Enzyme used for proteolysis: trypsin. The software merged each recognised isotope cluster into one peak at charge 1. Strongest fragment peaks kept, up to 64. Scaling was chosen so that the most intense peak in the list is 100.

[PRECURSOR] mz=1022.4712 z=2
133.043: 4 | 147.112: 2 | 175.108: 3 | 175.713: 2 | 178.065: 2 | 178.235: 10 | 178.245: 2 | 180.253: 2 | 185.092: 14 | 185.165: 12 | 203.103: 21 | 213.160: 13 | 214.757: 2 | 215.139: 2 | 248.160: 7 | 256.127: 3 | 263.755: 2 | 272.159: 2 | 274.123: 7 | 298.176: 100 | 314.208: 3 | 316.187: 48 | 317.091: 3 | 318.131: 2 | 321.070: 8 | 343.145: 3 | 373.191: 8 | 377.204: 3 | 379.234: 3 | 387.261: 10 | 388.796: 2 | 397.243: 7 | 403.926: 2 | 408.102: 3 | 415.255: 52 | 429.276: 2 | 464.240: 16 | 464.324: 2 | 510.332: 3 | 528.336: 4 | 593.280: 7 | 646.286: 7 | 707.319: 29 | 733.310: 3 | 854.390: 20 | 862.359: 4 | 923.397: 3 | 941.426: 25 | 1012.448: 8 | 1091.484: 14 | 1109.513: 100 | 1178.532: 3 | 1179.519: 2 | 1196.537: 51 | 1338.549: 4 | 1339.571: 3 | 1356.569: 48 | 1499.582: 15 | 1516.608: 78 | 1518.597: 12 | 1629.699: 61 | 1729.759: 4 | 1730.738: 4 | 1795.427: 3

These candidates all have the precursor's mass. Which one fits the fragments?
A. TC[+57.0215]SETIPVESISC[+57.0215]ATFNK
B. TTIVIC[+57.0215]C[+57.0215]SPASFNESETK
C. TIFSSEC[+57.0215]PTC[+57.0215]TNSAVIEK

Answer B: TTIVIC[+57.0215]C[+57.0215]SPASFNESETK.

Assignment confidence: confident, 99%
Ions assigned:
* 147.112 = y1+
* 248.160 = y2+
* 377.204 = y3+
* 464.240 = y4+
* 593.280 = y5+
* 707.319 = y6+
* 854.390 = y7+
* 941.426 = y8+
* 1012.448 = y9+
* 1109.513 = y10+
* 1196.537 = y11+
* 1356.569 = y12+
* 1516.608 = y13+
* 1629.699 = y14+
* 203.103 = b2+
* 316.187 = b3+
* 415.255 = b4+
* 528.336 = b5+
* 923.397 = y8-H2O+
* 1091.484 = y10-H2O+
* 1178.532 = y11-H2O+
* 1179.519 = y11-NH3+
* 1338.549 = y12-H2O+
* 1339.571 = y12-NH3+
* 1499.582 = y13-NH3+
* 185.092 = b2-H2O+
* 298.176 = b3-H2O+
* 397.243 = b4-H2O+
* 510.332 = b5-H2O+
* 175.108 = a2+
* 387.261 = a4+
* 185.165 = int. IV-CO
* 213.160 = int. IV
* 215.139 = int. TI
* 256.127 = int. SPA
* 274.123 = int. IC[+57.0215]
* 314.208 = int. TIV
* 318.131 = int. SET
* 321.070 = int. C[+57.0215]C[+57.0215]
* 373.191 = int. VIC[+57.0215]
* 408.102 = int. C[+57.0215]C[+57.0215]S
* 646.286 = int. PASFNE
* 133.043 = immonium C(cam)